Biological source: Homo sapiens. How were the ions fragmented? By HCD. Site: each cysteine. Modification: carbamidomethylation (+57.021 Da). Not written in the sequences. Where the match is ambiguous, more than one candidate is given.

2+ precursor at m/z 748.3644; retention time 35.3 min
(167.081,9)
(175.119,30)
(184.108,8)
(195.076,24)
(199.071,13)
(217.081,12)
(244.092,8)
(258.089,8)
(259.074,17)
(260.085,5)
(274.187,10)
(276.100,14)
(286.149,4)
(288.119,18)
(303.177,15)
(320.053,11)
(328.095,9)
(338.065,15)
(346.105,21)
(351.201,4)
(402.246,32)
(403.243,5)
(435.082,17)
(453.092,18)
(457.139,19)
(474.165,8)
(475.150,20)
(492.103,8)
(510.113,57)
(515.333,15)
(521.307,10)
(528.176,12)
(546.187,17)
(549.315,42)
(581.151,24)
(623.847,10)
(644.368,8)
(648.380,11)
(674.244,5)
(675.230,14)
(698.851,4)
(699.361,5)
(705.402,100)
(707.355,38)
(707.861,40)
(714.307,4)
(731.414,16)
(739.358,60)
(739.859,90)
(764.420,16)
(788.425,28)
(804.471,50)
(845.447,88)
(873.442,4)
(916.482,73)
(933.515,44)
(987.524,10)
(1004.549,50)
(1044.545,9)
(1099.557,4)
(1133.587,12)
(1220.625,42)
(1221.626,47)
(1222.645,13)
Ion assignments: 175.119 [y(1)], 199.071 [internal SE-H2O], 217.081 [internal SE], 258.089 [b(2)-H2O], 259.074 [b(2)-NH3], 276.100 [b(2)], 286.149 [y(2)-NH3], 288.119 [internal SEA], 303.177 [y(2)], 346.105 [b(3)-NH3], 402.246 [y(3)], 474.165 [b(4)-H2O], 475.150 [b(4)-NH3], 546.187 [b(5)-NH3], 549.315 [y(4)], 648.380 [y(5)], 674.244 [b(6)-H2O], 675.230 [b(6)-NH3], 705.402 [y(6)], 739.358 [p-H2O^2], 739.859 [p-H2O^2+i], 804.471 [y(7)], 916.482 [y(8)-NH3], 933.515 [y(8)], 987.524 [y(9)-NH3], 1004.549 [y(9)], 1133.587 [y(10)], 1220.625 [y(11)], 1221.626 [y(11)+i]
Candidates, best first:
* QM(ox)SEAEVGVFVQR, probability 99%
Chemical formula: C63H102N18O22S
Calculated monoisotopic mass: 1494.7137 Da
Mass error: +0.4 ppm
Backbone bonds with an ion: 11 of 12
Protein: Enoyl-CoA hydratase domain-containing protein 2, mitochondrial (ECHDC2, Q86YB7)
Order not shown by the fragments: Q1-M2